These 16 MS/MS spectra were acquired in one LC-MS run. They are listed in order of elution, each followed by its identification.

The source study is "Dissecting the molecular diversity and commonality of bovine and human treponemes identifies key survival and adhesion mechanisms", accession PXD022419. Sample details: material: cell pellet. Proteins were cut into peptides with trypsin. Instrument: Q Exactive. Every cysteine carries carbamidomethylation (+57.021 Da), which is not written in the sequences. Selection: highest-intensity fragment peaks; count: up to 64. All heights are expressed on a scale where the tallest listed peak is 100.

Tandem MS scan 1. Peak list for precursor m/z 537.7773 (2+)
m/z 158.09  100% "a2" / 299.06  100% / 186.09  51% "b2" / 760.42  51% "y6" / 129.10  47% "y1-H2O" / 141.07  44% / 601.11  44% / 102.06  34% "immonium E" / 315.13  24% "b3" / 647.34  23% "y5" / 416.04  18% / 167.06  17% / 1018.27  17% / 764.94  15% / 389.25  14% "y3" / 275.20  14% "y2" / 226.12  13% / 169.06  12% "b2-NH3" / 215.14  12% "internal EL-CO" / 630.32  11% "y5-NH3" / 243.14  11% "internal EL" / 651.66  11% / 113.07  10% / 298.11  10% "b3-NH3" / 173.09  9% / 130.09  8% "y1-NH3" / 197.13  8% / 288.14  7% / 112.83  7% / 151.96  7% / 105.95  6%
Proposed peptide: NAELEENKK, 99%
Formula: C44H75N13O18 | Error: +4.4 ppm | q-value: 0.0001 | Order not shown by the fragments: N1-A2

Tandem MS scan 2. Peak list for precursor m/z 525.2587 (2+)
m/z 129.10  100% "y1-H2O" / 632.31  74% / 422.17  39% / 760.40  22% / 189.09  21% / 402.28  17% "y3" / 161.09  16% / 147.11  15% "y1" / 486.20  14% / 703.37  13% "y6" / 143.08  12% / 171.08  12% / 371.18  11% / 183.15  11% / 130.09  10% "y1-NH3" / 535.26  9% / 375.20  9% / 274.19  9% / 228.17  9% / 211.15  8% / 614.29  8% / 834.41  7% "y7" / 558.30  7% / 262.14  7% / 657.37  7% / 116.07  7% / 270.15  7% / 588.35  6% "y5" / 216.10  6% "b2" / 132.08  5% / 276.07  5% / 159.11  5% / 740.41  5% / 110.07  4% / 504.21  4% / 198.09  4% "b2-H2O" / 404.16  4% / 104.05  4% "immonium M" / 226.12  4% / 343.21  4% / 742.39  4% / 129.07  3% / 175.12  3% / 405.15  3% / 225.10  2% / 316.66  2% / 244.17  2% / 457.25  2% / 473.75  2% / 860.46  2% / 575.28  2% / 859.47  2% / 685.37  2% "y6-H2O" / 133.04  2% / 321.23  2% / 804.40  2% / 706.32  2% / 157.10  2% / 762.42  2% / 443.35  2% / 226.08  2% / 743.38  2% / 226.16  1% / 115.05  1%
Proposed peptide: NTMDADVRK, 90%
Formula: C41H72N14O16S | Error: +5.4 ppm | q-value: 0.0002 | Order not shown by the fragments: N1-T2, A5-D6, V7-R8
Probable co-eluting peptide: TSVKPICDK (2+, m/z 524.28): 189.09 = b2 | 262.14 = y2 | 422.17 = y3 | 535.26 = y4 | 632.31 = y5 | 760.40 = y6 | 859.47 = y7

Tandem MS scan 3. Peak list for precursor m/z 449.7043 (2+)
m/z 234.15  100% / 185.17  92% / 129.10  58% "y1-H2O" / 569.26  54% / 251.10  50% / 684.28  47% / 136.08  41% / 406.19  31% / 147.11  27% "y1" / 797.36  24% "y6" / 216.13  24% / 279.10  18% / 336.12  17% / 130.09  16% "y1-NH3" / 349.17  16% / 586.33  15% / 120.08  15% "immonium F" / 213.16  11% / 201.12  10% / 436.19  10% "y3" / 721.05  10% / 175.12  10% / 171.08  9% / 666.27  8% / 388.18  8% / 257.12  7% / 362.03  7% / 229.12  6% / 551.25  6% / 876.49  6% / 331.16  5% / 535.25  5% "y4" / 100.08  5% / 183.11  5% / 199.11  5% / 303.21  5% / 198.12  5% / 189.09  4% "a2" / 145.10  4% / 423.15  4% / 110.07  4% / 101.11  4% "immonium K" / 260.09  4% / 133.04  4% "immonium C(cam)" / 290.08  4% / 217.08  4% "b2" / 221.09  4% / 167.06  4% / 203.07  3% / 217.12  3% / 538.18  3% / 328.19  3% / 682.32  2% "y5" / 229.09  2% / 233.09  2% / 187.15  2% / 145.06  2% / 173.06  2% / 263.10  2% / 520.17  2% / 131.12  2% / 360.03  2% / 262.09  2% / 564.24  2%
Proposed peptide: TDFVCEK, 90%
Formula: C38H59N9O14S | Error: +4.3 ppm | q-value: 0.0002 | Order not shown by the fragments: C5-E6
Probable co-eluting peptide: VLDYGDSK (2+, m/z 448.72): 213.16 = b2 | 234.15 = y2 | 328.19 = b3 | 349.17 = y3 | 406.19 = y4 | 569.26 = y5 | 684.28 = y6

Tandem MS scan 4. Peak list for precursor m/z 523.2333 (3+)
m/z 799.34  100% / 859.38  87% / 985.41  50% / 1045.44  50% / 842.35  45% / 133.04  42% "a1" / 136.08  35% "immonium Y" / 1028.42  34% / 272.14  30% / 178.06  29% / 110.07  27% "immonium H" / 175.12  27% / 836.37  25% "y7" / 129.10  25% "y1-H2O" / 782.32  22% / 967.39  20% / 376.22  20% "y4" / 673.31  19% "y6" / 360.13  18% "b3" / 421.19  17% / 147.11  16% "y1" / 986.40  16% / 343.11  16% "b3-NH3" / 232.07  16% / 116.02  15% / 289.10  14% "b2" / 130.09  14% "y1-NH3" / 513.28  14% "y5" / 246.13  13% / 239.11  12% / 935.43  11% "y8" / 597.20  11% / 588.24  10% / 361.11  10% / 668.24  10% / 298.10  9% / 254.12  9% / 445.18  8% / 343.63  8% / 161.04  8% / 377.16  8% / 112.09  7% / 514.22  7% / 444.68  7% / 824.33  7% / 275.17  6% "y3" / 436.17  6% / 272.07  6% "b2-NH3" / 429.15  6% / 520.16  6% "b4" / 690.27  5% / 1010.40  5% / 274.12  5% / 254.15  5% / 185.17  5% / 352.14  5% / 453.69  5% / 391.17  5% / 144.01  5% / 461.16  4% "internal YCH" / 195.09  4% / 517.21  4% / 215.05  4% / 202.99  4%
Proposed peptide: CQACLVYCHTGAK, 99%
Formula: C64H102N20O20S3 | Error: +2.5 ppm | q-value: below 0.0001 | Order not shown by the fragments: C1-Q2, G11-A12

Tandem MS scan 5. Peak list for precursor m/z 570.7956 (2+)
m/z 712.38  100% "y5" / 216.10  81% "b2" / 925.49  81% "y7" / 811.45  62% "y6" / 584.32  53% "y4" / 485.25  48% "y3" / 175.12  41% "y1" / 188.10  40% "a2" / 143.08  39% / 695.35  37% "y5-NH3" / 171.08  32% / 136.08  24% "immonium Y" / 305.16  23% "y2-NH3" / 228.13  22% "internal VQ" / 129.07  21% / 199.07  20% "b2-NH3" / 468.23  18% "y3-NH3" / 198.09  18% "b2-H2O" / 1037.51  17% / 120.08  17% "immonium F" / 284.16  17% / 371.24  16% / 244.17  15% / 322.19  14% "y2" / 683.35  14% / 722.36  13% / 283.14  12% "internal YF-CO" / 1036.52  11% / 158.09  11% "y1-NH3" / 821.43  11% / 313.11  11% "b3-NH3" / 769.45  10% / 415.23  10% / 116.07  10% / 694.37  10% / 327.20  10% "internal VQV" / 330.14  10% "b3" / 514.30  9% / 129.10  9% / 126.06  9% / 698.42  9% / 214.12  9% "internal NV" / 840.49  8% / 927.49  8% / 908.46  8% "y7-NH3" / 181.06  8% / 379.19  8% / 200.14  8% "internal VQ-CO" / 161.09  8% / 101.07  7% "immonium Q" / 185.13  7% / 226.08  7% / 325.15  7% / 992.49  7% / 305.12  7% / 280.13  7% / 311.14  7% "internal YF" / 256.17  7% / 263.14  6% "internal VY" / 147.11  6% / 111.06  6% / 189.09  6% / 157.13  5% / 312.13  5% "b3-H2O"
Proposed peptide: NTNVQVYFR, 99%
Formula: C51H77N15O15 | Error: +3.8 ppm | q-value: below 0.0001 | Order not shown by the fragments: N1-T2

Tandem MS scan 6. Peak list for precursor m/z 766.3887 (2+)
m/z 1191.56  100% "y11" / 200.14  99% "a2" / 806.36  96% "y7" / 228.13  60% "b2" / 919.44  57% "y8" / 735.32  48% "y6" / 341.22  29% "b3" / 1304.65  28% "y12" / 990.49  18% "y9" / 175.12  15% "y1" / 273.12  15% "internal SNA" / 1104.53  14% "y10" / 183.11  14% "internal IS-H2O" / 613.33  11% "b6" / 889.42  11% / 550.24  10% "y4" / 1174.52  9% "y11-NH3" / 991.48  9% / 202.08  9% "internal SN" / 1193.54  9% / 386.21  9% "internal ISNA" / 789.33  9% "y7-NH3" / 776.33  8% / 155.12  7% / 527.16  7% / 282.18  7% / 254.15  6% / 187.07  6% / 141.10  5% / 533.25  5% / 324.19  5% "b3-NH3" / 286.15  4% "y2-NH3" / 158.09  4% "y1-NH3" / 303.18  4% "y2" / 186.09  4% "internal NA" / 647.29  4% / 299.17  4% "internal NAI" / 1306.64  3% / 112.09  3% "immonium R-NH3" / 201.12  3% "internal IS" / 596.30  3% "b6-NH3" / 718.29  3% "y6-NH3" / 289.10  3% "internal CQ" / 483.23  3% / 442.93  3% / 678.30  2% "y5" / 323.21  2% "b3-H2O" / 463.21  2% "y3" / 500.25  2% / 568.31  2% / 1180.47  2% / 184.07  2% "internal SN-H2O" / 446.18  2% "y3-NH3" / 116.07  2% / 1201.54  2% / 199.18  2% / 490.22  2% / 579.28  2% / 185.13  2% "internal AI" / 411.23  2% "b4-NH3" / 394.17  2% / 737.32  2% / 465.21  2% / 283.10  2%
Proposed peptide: NLISNAIAGQSCQR, 99%
Formula: C61H106N22O22S | Error: +3.6 ppm | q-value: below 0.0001 | Order not shown by the fragments: N1-L2

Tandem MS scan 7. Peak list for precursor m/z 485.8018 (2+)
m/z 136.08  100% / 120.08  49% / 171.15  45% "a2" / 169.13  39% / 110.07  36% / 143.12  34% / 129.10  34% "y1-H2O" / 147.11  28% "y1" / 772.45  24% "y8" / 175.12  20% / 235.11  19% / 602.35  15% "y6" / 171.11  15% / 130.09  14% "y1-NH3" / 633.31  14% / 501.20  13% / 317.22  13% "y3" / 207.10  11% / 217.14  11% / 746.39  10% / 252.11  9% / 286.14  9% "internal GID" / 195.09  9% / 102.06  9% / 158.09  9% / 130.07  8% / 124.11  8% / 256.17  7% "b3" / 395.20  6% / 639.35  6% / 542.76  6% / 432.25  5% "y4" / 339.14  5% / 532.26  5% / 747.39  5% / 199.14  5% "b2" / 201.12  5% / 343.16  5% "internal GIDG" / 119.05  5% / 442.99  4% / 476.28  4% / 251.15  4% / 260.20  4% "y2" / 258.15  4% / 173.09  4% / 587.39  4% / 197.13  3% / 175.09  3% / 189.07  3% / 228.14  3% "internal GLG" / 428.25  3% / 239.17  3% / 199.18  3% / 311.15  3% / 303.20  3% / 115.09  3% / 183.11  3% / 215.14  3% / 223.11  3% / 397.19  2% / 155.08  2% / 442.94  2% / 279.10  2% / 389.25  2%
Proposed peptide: VVGLGIDGIK, 99%
Formula: C44H79N11O13 | Error: +3.3 ppm | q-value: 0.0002 | Order not shown by the fragments: G5-I6

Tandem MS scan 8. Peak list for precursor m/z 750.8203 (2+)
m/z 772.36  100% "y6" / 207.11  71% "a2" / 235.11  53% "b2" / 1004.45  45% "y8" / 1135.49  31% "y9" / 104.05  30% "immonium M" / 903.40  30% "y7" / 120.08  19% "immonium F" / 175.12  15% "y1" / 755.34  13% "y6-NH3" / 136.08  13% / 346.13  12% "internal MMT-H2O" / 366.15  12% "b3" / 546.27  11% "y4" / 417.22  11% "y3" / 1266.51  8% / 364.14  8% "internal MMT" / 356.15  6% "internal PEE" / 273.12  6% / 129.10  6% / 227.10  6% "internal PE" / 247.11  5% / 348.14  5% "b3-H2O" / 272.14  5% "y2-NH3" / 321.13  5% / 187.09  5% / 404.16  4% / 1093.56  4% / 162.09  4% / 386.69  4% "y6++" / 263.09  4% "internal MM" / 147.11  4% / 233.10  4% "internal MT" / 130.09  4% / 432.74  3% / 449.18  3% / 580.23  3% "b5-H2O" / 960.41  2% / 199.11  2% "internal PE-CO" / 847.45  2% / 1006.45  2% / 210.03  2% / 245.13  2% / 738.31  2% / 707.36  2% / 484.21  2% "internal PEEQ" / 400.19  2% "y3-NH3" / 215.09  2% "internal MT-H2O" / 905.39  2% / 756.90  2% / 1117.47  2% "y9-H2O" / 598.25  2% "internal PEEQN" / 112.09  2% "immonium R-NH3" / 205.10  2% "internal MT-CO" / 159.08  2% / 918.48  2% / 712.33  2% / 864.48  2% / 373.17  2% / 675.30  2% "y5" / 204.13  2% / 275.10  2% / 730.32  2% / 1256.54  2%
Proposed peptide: SFMMTMPEEQNR, 99%
Formula: C61H97N17O21S3 | Error: +3.6 ppm | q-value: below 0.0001 | Order not shown by the fragments: S1-F2, Q10-N11

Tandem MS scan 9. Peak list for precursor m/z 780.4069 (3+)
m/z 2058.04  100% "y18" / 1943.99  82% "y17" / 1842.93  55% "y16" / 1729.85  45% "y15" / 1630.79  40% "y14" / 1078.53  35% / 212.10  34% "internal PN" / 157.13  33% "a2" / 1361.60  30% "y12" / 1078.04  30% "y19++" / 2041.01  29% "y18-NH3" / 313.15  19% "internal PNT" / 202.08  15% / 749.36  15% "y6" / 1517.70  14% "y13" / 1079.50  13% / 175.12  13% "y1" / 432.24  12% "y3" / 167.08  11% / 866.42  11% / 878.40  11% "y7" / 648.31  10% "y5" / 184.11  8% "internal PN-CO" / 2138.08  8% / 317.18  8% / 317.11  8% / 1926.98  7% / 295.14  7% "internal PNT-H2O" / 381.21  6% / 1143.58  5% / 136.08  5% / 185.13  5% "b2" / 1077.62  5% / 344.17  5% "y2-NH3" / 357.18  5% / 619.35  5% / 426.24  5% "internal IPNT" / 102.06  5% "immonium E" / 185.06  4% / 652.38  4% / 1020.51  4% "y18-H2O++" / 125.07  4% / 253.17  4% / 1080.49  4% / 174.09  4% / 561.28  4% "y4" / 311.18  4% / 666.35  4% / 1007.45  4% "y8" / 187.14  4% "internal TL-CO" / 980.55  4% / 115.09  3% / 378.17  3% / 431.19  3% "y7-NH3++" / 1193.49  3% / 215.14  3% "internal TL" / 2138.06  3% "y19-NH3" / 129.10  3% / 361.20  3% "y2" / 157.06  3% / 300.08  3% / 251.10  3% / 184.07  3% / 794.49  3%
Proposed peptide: AIPNTLVLRPADAEETSEAWR, 99%
Formula: C102H163N29O34 | Error: +3.1 ppm | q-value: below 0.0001 | Order not shown by the fragments: A1-I2, P10-A13

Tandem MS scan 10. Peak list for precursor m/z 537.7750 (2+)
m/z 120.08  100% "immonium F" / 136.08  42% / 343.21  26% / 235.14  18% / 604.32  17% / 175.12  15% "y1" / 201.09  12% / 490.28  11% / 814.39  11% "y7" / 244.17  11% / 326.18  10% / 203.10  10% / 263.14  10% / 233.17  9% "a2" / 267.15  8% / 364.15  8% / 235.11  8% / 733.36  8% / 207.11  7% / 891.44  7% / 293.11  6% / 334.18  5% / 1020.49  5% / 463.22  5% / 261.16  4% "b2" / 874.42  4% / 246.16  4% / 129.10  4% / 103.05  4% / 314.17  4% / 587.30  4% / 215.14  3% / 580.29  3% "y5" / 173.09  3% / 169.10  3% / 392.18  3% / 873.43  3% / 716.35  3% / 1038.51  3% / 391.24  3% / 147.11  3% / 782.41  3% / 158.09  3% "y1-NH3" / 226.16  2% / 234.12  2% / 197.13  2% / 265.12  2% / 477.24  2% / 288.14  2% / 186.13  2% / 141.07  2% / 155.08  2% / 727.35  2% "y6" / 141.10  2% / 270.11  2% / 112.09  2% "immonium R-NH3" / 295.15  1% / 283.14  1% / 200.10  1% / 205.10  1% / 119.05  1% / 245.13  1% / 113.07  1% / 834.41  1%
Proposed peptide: LFSFSNFGR, 98%
Formula: C51H71N13O13 | Error: +5.6 ppm | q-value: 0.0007 | Order not shown by the fragments: L1-F2, S5-G8
Probable co-eluting peptide: VYAEIFGTENFPAR (3+, m/z 538.61): 246.16 = y2 | 263.14 = b2 | 334.18 = b3 | 343.21 = y3 | 463.22 = b4 | 490.28 = y4 | 604.32 = y5 | 733.36 = y6 | 834.41 = y7 | 891.44 = y8 | 1038.51 = y9

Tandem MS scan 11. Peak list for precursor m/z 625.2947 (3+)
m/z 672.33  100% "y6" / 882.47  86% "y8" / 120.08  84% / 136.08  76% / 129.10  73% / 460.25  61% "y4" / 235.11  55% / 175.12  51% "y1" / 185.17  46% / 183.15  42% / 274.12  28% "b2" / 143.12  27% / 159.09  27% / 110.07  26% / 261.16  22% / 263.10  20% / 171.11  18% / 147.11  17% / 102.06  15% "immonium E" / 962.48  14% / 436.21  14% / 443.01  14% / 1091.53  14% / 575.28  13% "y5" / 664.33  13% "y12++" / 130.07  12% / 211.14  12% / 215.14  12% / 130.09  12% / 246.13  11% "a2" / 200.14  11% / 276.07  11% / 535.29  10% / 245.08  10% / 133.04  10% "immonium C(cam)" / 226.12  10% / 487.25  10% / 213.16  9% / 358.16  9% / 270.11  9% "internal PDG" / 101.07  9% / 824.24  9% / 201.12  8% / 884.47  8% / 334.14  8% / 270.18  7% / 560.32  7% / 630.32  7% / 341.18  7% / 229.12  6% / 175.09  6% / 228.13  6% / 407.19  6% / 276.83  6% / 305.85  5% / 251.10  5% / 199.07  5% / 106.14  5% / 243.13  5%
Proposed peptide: ICICDCGLPIPDGVER, 90%
Formula: C77H128N22O26S3 | Error: +4.8 ppm | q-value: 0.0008 | Order not shown by the fragments: I1-C2, I3-C4, D5-L8, P9-I10, G13-E15

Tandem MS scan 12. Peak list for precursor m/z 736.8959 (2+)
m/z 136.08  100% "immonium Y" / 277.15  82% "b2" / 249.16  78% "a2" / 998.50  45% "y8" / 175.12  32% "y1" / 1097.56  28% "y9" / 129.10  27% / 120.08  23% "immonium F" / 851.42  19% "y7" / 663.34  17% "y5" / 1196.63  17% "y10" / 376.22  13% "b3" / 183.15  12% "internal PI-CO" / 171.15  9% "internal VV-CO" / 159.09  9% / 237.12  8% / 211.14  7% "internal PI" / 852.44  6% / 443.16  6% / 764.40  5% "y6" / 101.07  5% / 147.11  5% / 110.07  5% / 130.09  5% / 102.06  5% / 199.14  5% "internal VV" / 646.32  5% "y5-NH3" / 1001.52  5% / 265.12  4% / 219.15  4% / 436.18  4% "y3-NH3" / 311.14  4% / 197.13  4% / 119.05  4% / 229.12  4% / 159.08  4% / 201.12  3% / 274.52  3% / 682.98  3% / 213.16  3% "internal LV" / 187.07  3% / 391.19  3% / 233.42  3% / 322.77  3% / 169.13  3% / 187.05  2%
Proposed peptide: YLVVFSTPIYDR, 99%
Formula: C71H105N15O19 | Error: +4.2 ppm | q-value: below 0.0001 | Order not shown by the fragments: Y1-L2, P8-D11

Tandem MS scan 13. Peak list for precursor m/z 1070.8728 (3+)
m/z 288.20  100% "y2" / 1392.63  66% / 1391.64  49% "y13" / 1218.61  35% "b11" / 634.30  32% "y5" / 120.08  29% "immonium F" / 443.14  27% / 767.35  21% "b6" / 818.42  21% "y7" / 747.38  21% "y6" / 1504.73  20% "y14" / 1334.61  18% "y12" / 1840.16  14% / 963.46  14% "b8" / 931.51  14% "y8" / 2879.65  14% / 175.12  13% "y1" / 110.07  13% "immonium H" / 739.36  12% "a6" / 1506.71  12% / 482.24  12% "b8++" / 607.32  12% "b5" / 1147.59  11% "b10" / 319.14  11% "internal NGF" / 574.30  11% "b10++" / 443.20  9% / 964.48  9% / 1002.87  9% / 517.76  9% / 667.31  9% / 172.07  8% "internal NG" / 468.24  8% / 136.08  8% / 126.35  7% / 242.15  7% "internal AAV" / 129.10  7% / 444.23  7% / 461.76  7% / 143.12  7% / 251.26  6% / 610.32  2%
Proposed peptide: IENLHCPVIAAVNGFALGGGCELALACDIR, 90%
Formula: C138H224N40O42S3 | Error: +5.7 ppm | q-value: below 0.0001 | Order not shown by the fragments: I1-H5, P7-V8, I9-A10, V12-A16, G19-E22, A26-D28

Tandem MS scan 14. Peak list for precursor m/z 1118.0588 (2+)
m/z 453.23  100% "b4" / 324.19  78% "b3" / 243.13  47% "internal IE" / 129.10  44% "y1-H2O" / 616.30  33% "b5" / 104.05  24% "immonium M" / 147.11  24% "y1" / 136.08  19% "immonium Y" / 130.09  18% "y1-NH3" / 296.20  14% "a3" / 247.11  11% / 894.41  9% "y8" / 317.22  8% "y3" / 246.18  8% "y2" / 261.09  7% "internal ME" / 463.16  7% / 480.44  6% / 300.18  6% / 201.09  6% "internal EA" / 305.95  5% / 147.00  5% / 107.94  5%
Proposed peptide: (-17.03)-QVIEYLKQENIDAMMEAVK, 90%
Formula: C98H159N23O32S2 | Error: +3.0 ppm | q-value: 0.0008 | Order not shown by the fragments: Q1-I3, L6-I11, D12-E16

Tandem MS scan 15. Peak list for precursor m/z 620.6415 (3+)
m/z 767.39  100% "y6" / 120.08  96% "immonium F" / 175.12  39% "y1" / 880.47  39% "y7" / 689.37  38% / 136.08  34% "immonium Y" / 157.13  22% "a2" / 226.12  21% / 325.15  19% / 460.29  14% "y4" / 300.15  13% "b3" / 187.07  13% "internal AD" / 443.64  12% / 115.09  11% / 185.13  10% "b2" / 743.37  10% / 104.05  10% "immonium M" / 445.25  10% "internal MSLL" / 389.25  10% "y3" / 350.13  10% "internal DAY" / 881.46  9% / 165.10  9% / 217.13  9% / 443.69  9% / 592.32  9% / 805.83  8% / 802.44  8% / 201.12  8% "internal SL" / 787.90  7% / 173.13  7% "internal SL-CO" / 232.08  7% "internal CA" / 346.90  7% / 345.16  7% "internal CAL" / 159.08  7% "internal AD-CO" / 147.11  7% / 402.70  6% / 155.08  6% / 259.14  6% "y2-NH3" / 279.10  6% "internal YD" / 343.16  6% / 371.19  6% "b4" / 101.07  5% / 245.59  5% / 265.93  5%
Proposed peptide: LADAYDMSLLFCALTR, 99%
Formula: C82H130N20O25S2 | Error: +3.7 ppm | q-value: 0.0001 | Order not shown by the fragments: L1-A2, Y5-L9, F11-C12, L14-T15

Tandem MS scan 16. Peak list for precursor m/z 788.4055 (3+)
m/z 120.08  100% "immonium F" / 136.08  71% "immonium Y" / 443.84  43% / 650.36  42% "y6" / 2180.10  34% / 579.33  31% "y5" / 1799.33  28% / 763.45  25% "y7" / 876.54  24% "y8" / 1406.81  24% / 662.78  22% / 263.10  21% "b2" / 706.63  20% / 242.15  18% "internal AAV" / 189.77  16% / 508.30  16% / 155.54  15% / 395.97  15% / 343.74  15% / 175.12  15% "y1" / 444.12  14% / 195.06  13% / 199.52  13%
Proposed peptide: FDVEENTFYLGTALLAAVAYR, 90%
Formula: C110H163N25O33 | Error: +4.3 ppm | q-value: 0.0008 | Order not shown by the fragments: F1-D2, V3-A13, A17-Y20